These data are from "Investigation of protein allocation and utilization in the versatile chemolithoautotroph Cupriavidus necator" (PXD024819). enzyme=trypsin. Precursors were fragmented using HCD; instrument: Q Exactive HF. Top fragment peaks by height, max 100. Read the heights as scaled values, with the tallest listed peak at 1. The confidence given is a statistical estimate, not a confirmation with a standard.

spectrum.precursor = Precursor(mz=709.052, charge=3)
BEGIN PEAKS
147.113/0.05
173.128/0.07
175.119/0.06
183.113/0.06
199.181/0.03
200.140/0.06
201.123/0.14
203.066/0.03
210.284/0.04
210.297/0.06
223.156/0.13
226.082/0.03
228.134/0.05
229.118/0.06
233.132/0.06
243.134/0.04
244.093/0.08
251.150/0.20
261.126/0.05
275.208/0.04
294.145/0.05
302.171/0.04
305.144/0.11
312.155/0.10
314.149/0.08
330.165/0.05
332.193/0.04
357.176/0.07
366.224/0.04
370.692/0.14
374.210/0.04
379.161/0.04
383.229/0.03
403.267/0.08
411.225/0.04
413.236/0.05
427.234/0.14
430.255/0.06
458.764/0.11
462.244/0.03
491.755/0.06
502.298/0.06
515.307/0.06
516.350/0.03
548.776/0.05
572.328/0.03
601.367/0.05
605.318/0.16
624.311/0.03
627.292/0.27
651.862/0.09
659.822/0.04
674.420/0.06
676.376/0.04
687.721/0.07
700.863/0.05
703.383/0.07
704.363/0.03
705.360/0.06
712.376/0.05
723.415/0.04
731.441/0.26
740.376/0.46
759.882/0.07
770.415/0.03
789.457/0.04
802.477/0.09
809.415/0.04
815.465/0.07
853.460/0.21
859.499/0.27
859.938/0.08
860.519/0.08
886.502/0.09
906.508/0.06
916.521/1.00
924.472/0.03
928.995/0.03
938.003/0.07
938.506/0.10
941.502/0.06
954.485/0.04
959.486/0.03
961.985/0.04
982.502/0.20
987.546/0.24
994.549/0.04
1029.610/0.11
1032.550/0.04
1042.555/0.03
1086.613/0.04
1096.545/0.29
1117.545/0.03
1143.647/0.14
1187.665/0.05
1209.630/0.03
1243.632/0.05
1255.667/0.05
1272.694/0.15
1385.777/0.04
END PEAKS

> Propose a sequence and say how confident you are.
HLGATM(+15.99)IIENLGGAGGTIGAKK
Match probability: 0.99

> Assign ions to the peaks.
916.521 = y11, 740.376 = b7, 1096.545 = b10, 627.292 = b6, 859.499 = y10, 731.441 = y8, 853.460 = b8, 982.502 = b9, 251.150 = b2, 605.318 = b11++, 1272.694 = y14, 427.234 = b8++, 370.692 = b7++, 1143.647 = y13, 223.156 = a2, 458.764 = y11++, 1029.610 = y12, 305.144 = b6-H2O++, 938.506 = y20++ isotope, 802.477 = y9, 403.267 = y4, 314.149 = b6++, 244.093 = int(EN), 357.176 = int(IEN), 938.003 = y20++, 687.721 = parent-CH4SO+++, 703.383 = parent-NH3+++, 515.307 = y12++, 674.420 = y7, 233.132 = int(M(+15.99)I-CO), 200.140 = int(AK), 430.255 = y10++, 491.755 = b9++, 1255.667 = y14-NH3, 548.776 = b10++, 261.126 = int(M(+15.99)I), 228.134 = int(NL), 147.113 = y1, 1385.777 = y15, 676.376 = b7-CH4SO, 1032.550 = b10-CH4SO, 243.134 = int(IE), 994.549 = y21++, 374.210 = int(M(+15.99)II), 366.224 = y8++, 789.457 = b8-CH4SO, 275.208 = y2, 1209.630 = b11, 572.328 = y13++, 516.350 = y5, 226.082 = int(EN-H2O), 462.244 = b5-H2O, 928.995 = y20-H2O++